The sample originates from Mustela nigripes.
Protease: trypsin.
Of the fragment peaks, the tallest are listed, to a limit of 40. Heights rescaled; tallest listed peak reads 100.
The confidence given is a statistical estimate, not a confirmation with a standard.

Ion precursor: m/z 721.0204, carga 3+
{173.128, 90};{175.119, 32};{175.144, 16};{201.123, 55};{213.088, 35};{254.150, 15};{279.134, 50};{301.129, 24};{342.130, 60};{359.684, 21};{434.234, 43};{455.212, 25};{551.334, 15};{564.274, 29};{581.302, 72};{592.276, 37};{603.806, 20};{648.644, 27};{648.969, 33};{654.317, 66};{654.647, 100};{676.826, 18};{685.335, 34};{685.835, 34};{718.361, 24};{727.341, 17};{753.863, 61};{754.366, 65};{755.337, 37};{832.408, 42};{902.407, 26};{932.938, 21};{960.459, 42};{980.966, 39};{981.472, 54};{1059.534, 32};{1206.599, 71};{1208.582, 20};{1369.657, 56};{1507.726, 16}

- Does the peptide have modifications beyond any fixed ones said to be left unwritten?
  Negative.

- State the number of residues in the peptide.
  18 residues in total.

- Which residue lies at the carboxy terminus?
  Arginine [R].

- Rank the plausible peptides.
  - VTPDELHYFVQNHFTSAR (prob. 0.99)

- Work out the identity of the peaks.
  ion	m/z
a2	173.128
y1	175.119
b2	201.123
internal-PD	213.088
internal-HY	301.129
internal-PDE	342.130
y6(2+)	359.684
y4	434.234
internal-PDEL	455.212
y5-NH3	564.274
y5	581.302
internal-PDELH	592.276
y10(2+)	603.806
y16(3+)	654.317
y16(3+)+i	654.647
y11-NH3(2+)	676.826
y11(2+)	685.335
y11(2+)+i	685.835
y6	718.361
y12(2+)	753.863
y12(2+)+i	754.366
internal-PDELHY	755.337
y7	832.408
y8	960.459
y16(2+)	980.966
y16(2+)+i	981.472
y9	1059.534
y10	1206.599
y11	1369.657